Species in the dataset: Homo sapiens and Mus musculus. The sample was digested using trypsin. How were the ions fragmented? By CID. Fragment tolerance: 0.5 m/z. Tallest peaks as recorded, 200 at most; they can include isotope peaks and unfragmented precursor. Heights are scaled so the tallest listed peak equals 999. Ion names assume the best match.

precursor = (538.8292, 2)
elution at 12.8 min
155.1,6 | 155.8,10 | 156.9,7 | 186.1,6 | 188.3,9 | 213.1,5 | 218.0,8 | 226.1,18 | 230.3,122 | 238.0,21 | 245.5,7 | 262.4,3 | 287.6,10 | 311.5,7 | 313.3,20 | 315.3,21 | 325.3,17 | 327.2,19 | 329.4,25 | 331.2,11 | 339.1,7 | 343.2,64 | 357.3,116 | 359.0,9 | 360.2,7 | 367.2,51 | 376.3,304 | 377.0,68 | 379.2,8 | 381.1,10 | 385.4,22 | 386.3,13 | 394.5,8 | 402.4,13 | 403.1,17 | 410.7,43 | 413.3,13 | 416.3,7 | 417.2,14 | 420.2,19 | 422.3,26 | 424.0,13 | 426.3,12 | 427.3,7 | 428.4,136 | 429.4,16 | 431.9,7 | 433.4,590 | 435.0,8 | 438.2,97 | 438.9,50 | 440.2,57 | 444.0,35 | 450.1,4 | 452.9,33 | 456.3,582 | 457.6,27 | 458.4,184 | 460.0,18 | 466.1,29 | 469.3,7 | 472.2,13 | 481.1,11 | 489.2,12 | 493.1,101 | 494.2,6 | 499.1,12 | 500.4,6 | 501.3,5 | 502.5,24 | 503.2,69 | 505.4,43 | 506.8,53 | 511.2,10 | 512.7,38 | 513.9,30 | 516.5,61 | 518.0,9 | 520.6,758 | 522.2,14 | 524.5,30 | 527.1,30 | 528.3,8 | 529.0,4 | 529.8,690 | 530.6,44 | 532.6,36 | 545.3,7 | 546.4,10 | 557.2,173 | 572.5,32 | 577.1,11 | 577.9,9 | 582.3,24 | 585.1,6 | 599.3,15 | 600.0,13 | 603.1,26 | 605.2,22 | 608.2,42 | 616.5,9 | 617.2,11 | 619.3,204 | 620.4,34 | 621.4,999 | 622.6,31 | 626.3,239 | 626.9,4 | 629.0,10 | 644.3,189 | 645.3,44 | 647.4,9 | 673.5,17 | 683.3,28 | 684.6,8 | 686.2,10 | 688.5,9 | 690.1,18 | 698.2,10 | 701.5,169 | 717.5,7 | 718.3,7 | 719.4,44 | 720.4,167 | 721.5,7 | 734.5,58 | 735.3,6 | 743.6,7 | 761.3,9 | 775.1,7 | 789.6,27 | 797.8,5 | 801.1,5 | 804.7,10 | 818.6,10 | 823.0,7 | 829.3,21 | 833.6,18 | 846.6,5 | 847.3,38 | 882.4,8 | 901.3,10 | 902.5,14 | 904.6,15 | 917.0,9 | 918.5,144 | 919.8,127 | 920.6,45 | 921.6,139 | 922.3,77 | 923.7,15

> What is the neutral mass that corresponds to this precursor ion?
In daltons, 1075.644, from (m/z − 1.00728) × 2.

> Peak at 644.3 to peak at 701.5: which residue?
The gap amounts to 57.2; the matching residue is glycine (G) at residue mass 57.0.

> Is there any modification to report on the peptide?
Yes, it is modified: a TMT 6/10/11-plex tag on K9.

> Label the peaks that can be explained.
y1 +K[+229.1629] at 376.3, y2 +G at 433.4, y4 +TS at 621.4, y5 +V at 720.4, b4 at 357.3, b5 +V at 456.3, b6 +T at 557.2, b7 +S at 644.3, b8 +G at 701.5, b7-H2O at 626.3, parent-H2O^2 at 529.8, y4 M+1 at 622.6, b7 M+1 at 645.3, y5 M+1 at 721.5

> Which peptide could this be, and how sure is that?
ATALVTSGK[+229.1629]
How sure: very high
Lower-ranked matches: none

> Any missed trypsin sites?
No site was missed.

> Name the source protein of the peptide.
Ubiquitin-associated protein 2 (Ubap2, Q91VX2, Mus musculus), residues 798 to 806.